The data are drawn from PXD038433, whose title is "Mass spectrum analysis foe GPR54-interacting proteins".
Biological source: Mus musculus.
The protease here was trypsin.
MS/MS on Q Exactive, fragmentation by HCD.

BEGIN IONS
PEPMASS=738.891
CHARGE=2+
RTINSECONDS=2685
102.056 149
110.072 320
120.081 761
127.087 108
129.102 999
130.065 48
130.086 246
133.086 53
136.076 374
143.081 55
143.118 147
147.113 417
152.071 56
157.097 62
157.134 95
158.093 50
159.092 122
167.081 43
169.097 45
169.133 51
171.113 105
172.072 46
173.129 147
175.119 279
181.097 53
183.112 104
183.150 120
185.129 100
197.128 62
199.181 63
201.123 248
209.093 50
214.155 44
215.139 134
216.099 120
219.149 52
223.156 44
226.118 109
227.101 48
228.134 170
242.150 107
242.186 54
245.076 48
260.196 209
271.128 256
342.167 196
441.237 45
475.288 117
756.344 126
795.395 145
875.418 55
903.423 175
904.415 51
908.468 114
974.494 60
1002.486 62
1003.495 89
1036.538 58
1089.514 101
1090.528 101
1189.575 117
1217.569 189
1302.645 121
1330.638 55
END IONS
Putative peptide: (+27.99)-ELAVQIYEEARK
Match confidence: 85%
Mods: formylation on the N-terminus; Calculated mass: 1475.7620 Da; Cleavages seen: 7 of 11; Order not fixed by the main ion series: E1-L2, Y7-E8, E9-R11
Peaks accounted for: y1 = 147.113; y6 = 795.395; y7 = 908.468; y8 = 1036.538; b2 = 271.128; b3 = 342.167; b4 = 441.237; b8 = 974.494; b11 = 1330.638; y1-H2O = 129.102; y1-NH3 = 130.086; imm. E = 102.056; imm. Y = 136.076